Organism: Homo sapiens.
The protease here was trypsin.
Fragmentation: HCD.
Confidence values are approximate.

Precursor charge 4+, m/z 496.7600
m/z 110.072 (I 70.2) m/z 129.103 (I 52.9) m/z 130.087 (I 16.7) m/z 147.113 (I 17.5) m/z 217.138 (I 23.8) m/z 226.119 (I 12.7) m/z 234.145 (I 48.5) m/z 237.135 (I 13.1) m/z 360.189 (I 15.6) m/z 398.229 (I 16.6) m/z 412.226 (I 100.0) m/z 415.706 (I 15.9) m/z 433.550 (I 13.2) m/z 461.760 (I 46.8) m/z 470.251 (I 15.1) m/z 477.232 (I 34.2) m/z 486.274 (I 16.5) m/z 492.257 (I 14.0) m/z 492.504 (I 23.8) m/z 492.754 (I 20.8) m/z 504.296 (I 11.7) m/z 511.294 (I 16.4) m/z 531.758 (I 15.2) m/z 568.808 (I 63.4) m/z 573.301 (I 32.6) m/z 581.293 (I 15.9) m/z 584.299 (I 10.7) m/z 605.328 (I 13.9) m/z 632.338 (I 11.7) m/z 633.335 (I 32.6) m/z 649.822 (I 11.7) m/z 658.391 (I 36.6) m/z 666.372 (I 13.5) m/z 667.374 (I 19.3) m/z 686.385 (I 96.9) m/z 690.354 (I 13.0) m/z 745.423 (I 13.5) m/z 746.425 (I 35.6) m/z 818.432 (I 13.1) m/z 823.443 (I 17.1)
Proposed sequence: RLSESLHVVDENKNESK
Confidence in the match: near certain
Theoretical neutral mass: 1983.0021 Da
Intensity explained: 83%
Cleavages seen: 12 of 16
Protein: Biorientation of chromosomes in cell division protein 1-like 1 (BOD1L1, Q8NFC6)
Location: 633-649
Measured neutral mass: 1983.011 Da
Order not fixed by the main ion series: R1-E4, N14-E15
Assignments: 110.07 -> H immonium, 129.10 -> y1-H2O, 130.09 -> y1-NH3, 147.11 -> y1, 234.15 -> y2, 237.14 -> HV internal, 360.19 -> y6 2+, 412.23 -> b7 2+, 415.71 -> y7-H2O 2+, 433.55 -> y11 3+, 461.76 -> b8 2+, 477.23 -> y4, 486.27 -> b4, 492.26 -> precursor-H2O 4+, 492.50 -> precursor-NH3 4+, 492.75 -> precursor-NH3 4+ isotope, 511.29 -> b9 2+, 531.76 -> y9 2+, 568.81 -> b10 2+, 573.30 -> b5, 581.29 -> y10 2+, 584.30 -> b15 3+, 605.33 -> y5, 633.34 -> b11 2+, 649.82 -> y11 2+, 658.39 -> a6, 686.39 -> b6, 690.35 -> b12 2+, 823.44 -> b7